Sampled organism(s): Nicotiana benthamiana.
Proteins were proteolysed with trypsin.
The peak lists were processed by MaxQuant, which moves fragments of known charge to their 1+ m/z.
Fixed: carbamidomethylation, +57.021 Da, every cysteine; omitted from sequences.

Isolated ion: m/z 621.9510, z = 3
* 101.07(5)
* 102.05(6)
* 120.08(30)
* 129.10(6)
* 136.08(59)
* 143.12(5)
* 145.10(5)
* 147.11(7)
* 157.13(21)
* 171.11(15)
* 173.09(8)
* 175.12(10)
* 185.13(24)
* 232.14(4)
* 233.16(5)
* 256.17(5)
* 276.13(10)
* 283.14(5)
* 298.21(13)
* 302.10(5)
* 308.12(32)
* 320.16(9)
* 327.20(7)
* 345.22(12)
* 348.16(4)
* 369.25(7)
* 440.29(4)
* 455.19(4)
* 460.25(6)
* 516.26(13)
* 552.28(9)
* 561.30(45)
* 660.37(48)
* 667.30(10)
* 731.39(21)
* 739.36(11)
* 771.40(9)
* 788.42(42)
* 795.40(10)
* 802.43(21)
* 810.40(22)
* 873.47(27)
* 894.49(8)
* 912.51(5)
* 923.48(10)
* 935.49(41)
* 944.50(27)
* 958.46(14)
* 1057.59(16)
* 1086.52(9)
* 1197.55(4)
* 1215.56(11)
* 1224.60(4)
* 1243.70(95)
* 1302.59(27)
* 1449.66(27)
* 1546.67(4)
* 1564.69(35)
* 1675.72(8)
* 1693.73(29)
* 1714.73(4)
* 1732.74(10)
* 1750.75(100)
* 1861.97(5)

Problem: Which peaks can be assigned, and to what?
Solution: y14+ (1750.75); imm Y (136.08); y12+ (1564.69); imm F (120.08); y13+ (1693.73); y10+ (1302.59); y11+ (1449.66); b2+ (171.11); y7+ (958.46); y9+ (1215.56); y6+ (795.40); y1+ (175.12); y14-H2O+ (1732.74); y5+ (667.30); y8+ (1086.52); y4+ (552.28); y13-H2O+ (1675.72); imm E (102.05); a2+ (143.12); int(GED) (302.10); imm Q (101.07); y12-H2O+ (1546.67); b10+ (1197.55)

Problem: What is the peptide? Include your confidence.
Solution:
#1 LGEDFSEQYKDFTER (99%)

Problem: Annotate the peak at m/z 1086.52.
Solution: m/z 1086.52 is y8+: the last 8 residues (QYKDFTER), charge 1+.

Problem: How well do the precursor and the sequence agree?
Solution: Referenced to the computed m/z of 621.9514, the error is -0.6 ppm.

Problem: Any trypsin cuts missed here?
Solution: 1: after K10.

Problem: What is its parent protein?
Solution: Apoptosis inhibitor 5-like (LOC104234108, A0A1U7X184, Nicotiana sylvestris), residues 382 to 396; the same sequence is also encoded elsewhere (other genes: 2).